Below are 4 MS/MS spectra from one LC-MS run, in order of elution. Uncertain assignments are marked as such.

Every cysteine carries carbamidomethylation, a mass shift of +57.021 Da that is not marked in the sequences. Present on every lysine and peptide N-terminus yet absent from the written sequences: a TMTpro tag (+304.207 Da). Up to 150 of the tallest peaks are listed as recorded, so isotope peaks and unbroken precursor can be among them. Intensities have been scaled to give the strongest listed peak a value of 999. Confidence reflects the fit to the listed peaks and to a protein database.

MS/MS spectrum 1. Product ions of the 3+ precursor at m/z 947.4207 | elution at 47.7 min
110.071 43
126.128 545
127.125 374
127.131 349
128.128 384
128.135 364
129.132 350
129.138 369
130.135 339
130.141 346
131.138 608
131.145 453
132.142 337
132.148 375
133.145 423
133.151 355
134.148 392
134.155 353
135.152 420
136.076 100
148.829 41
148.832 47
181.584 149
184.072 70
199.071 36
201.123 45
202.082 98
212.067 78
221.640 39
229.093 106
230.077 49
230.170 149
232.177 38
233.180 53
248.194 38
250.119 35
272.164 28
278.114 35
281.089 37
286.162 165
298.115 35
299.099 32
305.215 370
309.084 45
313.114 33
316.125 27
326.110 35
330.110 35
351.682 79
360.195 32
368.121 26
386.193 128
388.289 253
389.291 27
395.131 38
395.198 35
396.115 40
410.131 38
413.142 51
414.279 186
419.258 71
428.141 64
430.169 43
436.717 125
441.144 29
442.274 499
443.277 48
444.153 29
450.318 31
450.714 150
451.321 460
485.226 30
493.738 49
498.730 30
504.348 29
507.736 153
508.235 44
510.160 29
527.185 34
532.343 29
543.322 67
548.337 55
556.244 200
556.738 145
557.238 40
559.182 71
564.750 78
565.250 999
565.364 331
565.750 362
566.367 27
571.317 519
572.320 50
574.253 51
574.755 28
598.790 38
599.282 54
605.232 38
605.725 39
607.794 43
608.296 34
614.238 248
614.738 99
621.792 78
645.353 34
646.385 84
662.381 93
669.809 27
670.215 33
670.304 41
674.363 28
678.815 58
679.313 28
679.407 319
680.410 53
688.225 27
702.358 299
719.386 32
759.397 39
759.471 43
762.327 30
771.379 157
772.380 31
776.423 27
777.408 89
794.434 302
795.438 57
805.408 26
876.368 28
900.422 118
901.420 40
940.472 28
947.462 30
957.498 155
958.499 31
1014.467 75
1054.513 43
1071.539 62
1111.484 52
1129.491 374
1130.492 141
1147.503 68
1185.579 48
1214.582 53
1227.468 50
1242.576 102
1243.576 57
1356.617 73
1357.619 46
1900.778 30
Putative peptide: HEMS(ph)ENDINSNNNYDNNK
Estimated confidence: confident
Backbone bonds with an ion: 11 of 17
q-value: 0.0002
Organism: Plasmodium falciparum
Residues whose order the peaks leave open: S4-D7, I8-N11
Interpreted peaks:
m/z 110.071: imm. H
m/z 126.128: reporter ion
m/z 127.125: reporter ion
m/z 127.131: reporter ion
m/z 128.128: reporter ion
m/z 128.135: reporter ion
m/z 129.132: reporter ion
m/z 129.138: reporter ion
m/z 130.135: reporter ion
m/z 130.141: reporter ion
m/z 131.138: reporter ion
m/z 131.145: reporter ion
m/z 132.142: reporter ion
m/z 132.148: reporter ion
m/z 133.145: reporter ion
m/z 133.151: reporter ion
m/z 134.148: reporter ion
m/z 134.155: reporter ion
m/z 135.152: reporter ion
m/z 136.076: imm. Y
m/z 184.072: internal-NS-H2O
m/z 202.082: internal-NS
m/z 221.640: b1(2+)
m/z 229.093: internal-NN
m/z 230.077: internal-ND
m/z 250.119: internal-NY-CO
m/z 278.114: internal-NY
m/z 286.162: b2(2+)
m/z 298.115: internal-NSN-H2O
m/z 305.215: intact tag
m/z 316.125: internal-NSN
m/z 351.682: b3(2+)
m/z 386.193: b4-H3PO4(2+)
m/z 414.279: a1
m/z 430.169: internal-NSNN
m/z 442.274: b1
m/z 443.277: b1+i
m/z 450.714: b5-H3PO4(2+)
m/z 451.321: y1
m/z 507.736: b6-H3PO4(2+)
m/z 508.235: b6-H3PO4(2+)+i
m/z 543.322: a2
m/z 548.337: y2-NH3
m/z 565.250: b7-H3PO4(2+)
m/z 565.364: y2
m/z 565.750: b7-H3PO4(2+)+i
m/z 566.367: y2+i
m/z 571.317: b2
m/z 572.320: b2+i
m/z 605.232: b7-H2O(2+)
m/z 605.725: b7-NH3(2+)
m/z 614.238: b7(2+)
m/z 614.738: b7(2+)+i
m/z 621.792: b8-H3PO4(2+)
m/z 662.381: y3-NH3
m/z 674.363: a3
m/z 678.815: b9-H3PO4(2+)
m/z 679.313: b9-H3PO4(2+)+i
m/z 679.407: y3
m/z 680.410: y3+i
m/z 702.358: b3
m/z 771.379: b4-H3PO4
m/z 772.380: b4-H3PO4+i
m/z 776.423: y4-H2O
m/z 777.408: y4-NH3
m/z 794.434: y4
m/z 795.438: y4+i
m/z 900.422: b5-H3PO4
m/z 901.420: b5-H3PO4+i
m/z 940.472: y5-NH3
m/z 957.498: y5
m/z 958.499: y5+i
m/z 1014.467: b6-H3PO4
m/z 1054.513: y6-NH3
m/z 1071.539: y6
m/z 1129.491: b7-H3PO4
m/z 1130.492: b7-H3PO4+i
m/z 1185.579: y7
m/z 1227.468: b7
m/z 1242.576: b8-H3PO4
m/z 1243.576: b8-H3PO4+i
m/z 1356.617: b9-H3PO4
m/z 1357.619: b9-H3PO4+i

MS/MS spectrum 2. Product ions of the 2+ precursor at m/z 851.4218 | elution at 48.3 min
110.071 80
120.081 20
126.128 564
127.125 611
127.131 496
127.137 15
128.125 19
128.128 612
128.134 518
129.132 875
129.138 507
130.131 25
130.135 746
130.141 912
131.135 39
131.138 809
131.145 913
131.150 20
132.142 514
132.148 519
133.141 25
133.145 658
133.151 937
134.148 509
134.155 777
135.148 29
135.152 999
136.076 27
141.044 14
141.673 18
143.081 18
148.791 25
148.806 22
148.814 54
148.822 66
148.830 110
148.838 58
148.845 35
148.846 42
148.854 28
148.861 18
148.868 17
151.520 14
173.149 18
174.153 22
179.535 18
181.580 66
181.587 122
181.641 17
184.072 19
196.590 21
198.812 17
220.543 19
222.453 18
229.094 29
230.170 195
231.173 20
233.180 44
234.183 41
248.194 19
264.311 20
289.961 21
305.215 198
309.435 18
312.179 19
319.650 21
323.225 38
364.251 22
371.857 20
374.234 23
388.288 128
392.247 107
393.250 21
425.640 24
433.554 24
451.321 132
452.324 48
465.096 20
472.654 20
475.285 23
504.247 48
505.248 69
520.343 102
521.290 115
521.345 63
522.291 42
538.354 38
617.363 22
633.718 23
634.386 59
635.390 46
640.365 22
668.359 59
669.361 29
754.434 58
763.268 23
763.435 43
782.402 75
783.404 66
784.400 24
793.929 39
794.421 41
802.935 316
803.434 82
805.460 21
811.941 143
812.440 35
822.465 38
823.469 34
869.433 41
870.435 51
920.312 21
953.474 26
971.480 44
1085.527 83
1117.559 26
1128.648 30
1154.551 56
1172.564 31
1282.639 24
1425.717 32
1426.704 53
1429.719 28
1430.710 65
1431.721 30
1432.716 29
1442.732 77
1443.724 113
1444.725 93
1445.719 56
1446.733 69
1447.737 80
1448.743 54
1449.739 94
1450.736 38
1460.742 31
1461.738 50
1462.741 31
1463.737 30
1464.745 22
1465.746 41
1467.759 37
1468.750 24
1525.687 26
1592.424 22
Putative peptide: SEFNSTNS(ph)K
Estimated confidence: tentative
Other candidates: SEFNST(ph)NSK - tentative
Organism: Plasmodium falciparum
Interpreted peaks, assuming the first:
m/z 120.081: imm. F
m/z 126.128: reporter ion
m/z 127.125: reporter ion
m/z 127.131: reporter ion
m/z 127.137: reporter ion
m/z 128.125: reporter ion
m/z 128.128: reporter ion
m/z 128.134: reporter ion
m/z 129.132: reporter ion
m/z 129.138: reporter ion
m/z 130.131: reporter ion
m/z 130.135: reporter ion
m/z 130.141: reporter ion
m/z 131.135: reporter ion
m/z 131.138: reporter ion
m/z 131.145: reporter ion
m/z 131.150: reporter ion
m/z 132.142: reporter ion
m/z 132.148: reporter ion
m/z 133.141: reporter ion
m/z 133.145: reporter ion
m/z 133.151: reporter ion
m/z 134.148: reporter ion
m/z 134.155: reporter ion
m/z 135.148: reporter ion
m/z 135.152: reporter ion
m/z 305.215: intact tag
m/z 364.251: a1
m/z 392.247: b1
m/z 393.250: b1+i
m/z 451.321: y1
m/z 452.324: y1+i
m/z 520.343: y2-H3PO4
m/z 521.290: b2
m/z 521.345: y2-H3PO4+i
m/z 522.291: b2+i
m/z 634.386: y3-H3PO4
m/z 635.390: y3-H3PO4+i
m/z 640.365: a3
m/z 668.359: b3
m/z 669.361: b3+i
m/z 782.402: b4
m/z 783.404: b4+i
m/z 822.465: y5-H3PO4
m/z 823.469: y5-H3PO4+i
m/z 869.433: b5

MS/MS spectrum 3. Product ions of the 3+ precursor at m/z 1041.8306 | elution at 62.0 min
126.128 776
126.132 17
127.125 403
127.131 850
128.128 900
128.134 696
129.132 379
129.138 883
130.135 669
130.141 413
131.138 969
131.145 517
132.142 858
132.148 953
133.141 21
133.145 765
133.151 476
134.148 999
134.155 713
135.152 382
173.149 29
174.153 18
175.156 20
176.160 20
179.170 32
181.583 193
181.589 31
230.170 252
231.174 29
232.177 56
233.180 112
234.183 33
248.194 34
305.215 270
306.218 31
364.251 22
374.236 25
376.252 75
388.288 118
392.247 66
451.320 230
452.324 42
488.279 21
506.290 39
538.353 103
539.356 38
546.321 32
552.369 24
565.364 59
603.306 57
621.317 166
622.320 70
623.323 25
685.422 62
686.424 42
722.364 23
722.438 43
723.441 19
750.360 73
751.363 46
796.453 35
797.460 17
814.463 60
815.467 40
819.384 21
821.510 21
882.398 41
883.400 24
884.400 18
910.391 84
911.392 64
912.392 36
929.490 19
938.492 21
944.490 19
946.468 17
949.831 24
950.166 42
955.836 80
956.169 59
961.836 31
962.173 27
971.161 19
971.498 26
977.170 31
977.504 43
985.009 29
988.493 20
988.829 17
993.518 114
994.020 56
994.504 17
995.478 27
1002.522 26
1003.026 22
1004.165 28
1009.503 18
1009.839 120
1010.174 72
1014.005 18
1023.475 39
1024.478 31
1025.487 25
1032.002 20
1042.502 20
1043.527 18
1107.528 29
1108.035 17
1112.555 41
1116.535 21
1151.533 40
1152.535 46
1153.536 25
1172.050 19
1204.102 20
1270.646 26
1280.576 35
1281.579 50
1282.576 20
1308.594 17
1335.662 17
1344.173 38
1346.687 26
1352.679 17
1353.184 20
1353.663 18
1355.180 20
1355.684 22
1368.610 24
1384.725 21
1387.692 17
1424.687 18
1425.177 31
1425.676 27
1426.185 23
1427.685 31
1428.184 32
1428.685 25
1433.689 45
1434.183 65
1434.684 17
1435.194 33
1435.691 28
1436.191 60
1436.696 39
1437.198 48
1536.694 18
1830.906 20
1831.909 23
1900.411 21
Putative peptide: SNDECIQESNKS(ph)NDEFSK
Estimated confidence: fairly confident
Other candidates: SNDECIQES(ph)NKSNDEFSK - doubtful
Backbone bonds with an ion: 14 of 17
Organism: Plasmodium falciparum
Residues whose order the peaks leave open: S9-S12
Interpreted peaks, assuming the first:
m/z 126.128: reporter ion
m/z 126.132: reporter ion
m/z 127.125: reporter ion
m/z 127.131: reporter ion
m/z 128.128: reporter ion
m/z 128.134: reporter ion
m/z 129.132: reporter ion
m/z 129.138: reporter ion
m/z 130.135: reporter ion
m/z 130.141: reporter ion
m/z 131.138: reporter ion
m/z 131.145: reporter ion
m/z 132.142: reporter ion
m/z 132.148: reporter ion
m/z 133.141: reporter ion
m/z 133.145: reporter ion
m/z 133.151: reporter ion
m/z 134.148: reporter ion
m/z 134.155: reporter ion
m/z 135.152: reporter ion
m/z 305.215: intact tag
m/z 306.218: intact tag+i
m/z 364.251: a1
m/z 392.247: b1
m/z 451.320: y1
m/z 452.324: y1+i
m/z 488.279: b2-H2O
m/z 506.290: b2
m/z 538.353: y2
m/z 539.356: y2+i
m/z 603.306: b3-H2O
m/z 621.317: b3
m/z 622.320: b3+i
m/z 623.323: b3+2i
m/z 685.422: y3
m/z 686.424: y3+i
m/z 722.364: a4
m/z 750.360: b4
m/z 751.363: b4+i
m/z 796.453: y4-H2O
m/z 797.460: y4-H2O+i
m/z 814.463: y4
m/z 815.467: y4+i
m/z 882.398: a5
m/z 883.400: a5+i
m/z 884.400: a5+2i
m/z 910.391: b5
m/z 911.392: b5+i
m/z 912.392: b5+2i
m/z 929.490: y5
m/z 995.478: a6
m/z 1023.475: b6
m/z 1024.478: b6+i
m/z 1025.487: b6+2i
m/z 1043.527: y6
m/z 1112.555: y7-H3PO4
m/z 1151.533: b7
m/z 1152.535: b7+i
m/z 1153.536: b7+2i
m/z 1280.576: b8
m/z 1281.579: b8+i
m/z 1282.576: b8+2i

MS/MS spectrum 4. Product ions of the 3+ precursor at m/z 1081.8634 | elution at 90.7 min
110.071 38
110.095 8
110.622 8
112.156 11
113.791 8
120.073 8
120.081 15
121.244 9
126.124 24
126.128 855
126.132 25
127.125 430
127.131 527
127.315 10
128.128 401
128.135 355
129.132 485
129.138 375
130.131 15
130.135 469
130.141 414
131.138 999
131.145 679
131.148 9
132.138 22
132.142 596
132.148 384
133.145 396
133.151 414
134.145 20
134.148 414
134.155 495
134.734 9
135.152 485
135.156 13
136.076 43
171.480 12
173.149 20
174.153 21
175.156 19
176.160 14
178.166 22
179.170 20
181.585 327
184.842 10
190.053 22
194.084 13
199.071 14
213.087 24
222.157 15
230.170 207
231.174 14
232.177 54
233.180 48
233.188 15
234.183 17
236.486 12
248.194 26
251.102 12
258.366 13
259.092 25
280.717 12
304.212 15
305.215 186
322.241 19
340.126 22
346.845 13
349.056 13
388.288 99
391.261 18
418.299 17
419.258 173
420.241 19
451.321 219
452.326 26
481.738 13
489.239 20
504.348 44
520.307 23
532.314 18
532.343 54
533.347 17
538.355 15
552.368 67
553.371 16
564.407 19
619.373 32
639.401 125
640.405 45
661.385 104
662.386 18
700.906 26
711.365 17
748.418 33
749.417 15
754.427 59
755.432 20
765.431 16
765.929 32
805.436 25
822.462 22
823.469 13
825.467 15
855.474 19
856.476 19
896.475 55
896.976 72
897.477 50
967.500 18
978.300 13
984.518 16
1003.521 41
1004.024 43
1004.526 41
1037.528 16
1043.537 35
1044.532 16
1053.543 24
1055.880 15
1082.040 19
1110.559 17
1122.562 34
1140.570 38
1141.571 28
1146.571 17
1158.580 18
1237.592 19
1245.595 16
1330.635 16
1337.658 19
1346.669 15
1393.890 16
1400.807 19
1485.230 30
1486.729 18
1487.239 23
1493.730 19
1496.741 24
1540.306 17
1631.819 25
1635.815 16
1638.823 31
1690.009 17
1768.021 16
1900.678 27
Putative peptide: NIESGKYEFDVDSS(ph)ETDSTK
Estimated confidence: leaning
Other candidates: NIESGKYEFDVDS(ph)SETDSTK - doubtful
Organism: Plasmodium falciparum
Interpreted peaks, assuming the first:
m/z 120.081: imm. F
m/z 126.124: reporter ion
m/z 126.128: reporter ion
m/z 126.132: reporter ion
m/z 127.125: reporter ion
m/z 127.131: reporter ion
m/z 128.128: reporter ion
m/z 128.135: reporter ion
m/z 129.132: reporter ion
m/z 129.138: reporter ion
m/z 130.131: reporter ion
m/z 130.135: reporter ion
m/z 130.141: reporter ion
m/z 131.138: reporter ion
m/z 131.145: reporter ion
m/z 131.148: reporter ion
m/z 132.138: reporter ion
m/z 132.142: reporter ion
m/z 132.148: reporter ion
m/z 133.145: reporter ion
m/z 133.151: reporter ion
m/z 134.145: reporter ion
m/z 134.148: reporter ion
m/z 134.155: reporter ion
m/z 135.152: reporter ion
m/z 135.156: reporter ion
m/z 136.076: imm. Y
m/z 305.215: intact tag
m/z 391.261: a1
m/z 419.258: b1
m/z 451.321: y1
m/z 452.326: y1+i
m/z 504.348: a2
m/z 532.343: b2
m/z 533.347: b2+i
m/z 552.368: y2
m/z 553.371: y2+i
m/z 619.373: b6(2+)
m/z 639.401: y3
m/z 640.405: y3+i
m/z 661.385: b3
m/z 662.386: b3+i
m/z 700.906: b7(2+)
m/z 748.418: b4
m/z 749.417: b4+i
m/z 754.427: y4
m/z 755.432: y4+i
m/z 765.431: b8(2+)
m/z 805.436: b5
m/z 855.474: y5
m/z 856.476: y5+i
m/z 896.475: b10(2+)
m/z 896.976: b10(2+)+i
m/z 897.477: b10(2+)+2i
m/z 967.500: y6-NH3
m/z 984.518: y6
m/z 1003.521: b12(2+)
m/z 1004.024: b12(2+)+i
m/z 1004.526: b12(2+)+2i
m/z 1053.543: y7-H3PO4
m/z 1140.570: y8-H3PO4
m/z 1141.571: y8-H3PO4+i
m/z 1245.595: b16(2+)
m/z 1400.807: b7

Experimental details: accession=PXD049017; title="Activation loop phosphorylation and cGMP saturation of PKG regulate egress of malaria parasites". Species of origin: Plasmodium falciparum 3D7. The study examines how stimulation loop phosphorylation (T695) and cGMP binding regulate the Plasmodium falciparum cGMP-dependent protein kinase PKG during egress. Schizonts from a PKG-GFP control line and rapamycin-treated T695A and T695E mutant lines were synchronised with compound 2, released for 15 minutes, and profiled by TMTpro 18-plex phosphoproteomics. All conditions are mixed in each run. Conditions of this sample: strain: 3D7; material: schizonts; treatment: compound 2 for 2 h then washout for 15 min; extract: phosphopeptides (SMOAC TiO2 and Fe-NTA), high pH reversed-phase fraction; tmt mix: PKG-GFP control, pkg T695A and pkg T695E lines (rapamycin treated), 3 biological x 2 technical replicates; fraction: 4. Proteins were cut into peptides with trypsin. Note that the data were acquired on Orbitrap Eclipse with HCD fragmentation.